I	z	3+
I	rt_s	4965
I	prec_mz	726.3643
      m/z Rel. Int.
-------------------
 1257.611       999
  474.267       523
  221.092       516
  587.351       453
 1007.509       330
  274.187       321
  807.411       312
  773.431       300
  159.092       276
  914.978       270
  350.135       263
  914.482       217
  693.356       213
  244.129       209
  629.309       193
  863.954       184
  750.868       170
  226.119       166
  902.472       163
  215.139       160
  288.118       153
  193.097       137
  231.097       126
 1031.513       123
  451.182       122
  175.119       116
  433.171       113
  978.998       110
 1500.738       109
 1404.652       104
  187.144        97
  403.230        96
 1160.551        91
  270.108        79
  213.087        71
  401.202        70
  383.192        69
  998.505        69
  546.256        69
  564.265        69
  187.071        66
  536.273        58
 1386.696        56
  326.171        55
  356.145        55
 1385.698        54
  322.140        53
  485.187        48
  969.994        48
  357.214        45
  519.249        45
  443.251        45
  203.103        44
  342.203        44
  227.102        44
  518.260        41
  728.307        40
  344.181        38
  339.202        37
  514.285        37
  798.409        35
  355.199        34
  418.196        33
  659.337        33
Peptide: YGETLLDKPEEEWLAEVR
Confidence: confident, 99%
Competing matches: none found
PTMs: none
Molecular formula: C98H149N23O33
Intensity explained: 95%
Measured neutral mass: 2176.071 Da
Order taken from the database: none
Fragment assignments:
1257.611	y10+
474.267	y4+
221.092	b2+
587.351	y5+
1007.509	y17++
274.187	y2+
807.411	y13++
773.431	y6+
159.092	W immonium
914.978	y15++ isotope
350.135	b3+
914.482	y15++
693.356	y11++
244.129	internal DK
629.309	y10++
863.954	y14++
750.868	y12++
902.472	y7+
215.139	internal TL
288.118	internal GET
193.097	a2+
231.097	internal ET
1031.513	y8+
451.182	b4+
175.119	y1+
433.171	b4-H2O+
978.998	y16++
1500.738	y12+
1404.652	b12+
187.144	internal TL-CO
403.230	y3+
1160.551	y9+
270.108	internal GET-H2O
213.087	internal ET-H2O
401.202	internal GETL
998.505	y17-H2O++
546.256	b5-H2O+
564.265	b5+
187.071	internal GE
536.273	a5+
1386.696	y11+ isotope
326.171	internal ETL-H2O
356.145	internal PEE
1385.698	y11+
322.140	a3+
485.187	internal PEEE
969.994	y16-H2O++
357.214	internal LDK
443.251	internal TLLD
203.103	internal ET-CO
342.203	internal LLD
227.102	internal PE
344.181	internal ETL
798.409	y13-H2O++
355.199	internal KPE
659.337	b6-H2O+

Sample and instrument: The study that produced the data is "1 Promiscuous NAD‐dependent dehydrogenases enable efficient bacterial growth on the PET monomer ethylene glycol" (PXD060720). The biological material was derived from Paracoccus denitrificans SD1. Proteolysis was carried out with trypsin. MS/MS on Orbitrap Exploris 480, fragmentation by HCD.